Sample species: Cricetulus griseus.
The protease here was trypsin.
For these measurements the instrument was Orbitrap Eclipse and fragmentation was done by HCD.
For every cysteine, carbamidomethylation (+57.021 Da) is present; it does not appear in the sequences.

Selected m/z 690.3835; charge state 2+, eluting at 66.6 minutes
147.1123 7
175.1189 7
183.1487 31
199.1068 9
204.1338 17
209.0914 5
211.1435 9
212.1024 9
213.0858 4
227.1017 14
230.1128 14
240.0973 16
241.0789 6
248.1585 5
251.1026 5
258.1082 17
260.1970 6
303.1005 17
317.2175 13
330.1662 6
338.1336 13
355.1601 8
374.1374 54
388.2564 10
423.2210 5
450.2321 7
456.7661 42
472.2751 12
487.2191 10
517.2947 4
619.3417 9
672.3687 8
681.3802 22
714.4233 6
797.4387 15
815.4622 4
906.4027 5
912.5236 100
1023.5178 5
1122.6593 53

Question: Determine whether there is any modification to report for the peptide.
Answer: None.

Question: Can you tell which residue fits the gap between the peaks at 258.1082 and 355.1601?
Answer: The observed gap, 97.0519, agrees with the residue mass of proline (P), 97.0528.

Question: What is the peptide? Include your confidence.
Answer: QEPIPTAQLVQR
Conf.: very strong, 99%

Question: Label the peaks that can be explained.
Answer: 175.1189 (y1); 714.4233 (y6); 912.5236 (y8); 456.7661 (y8^2); 1122.6593 (y10); 258.1082 (b2); 355.1601 (b3); 240.0973 (b2-H2O); 241.0789 (b2-NH3); 338.1336 (b3-NH3); 450.2321 (b4-H2O); 230.1128 (a2); 681.3802 (p-H2O^2); 183.1487 (internal PI-CO); 199.1068 (internal PT); 209.0914 (internal EP-H2O); 211.1435 (internal PI); 227.1017 (internal EP)

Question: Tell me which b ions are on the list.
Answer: b2 and b3.

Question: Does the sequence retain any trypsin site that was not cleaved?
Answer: None present.

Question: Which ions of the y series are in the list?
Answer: y1, y6, y8 and y10.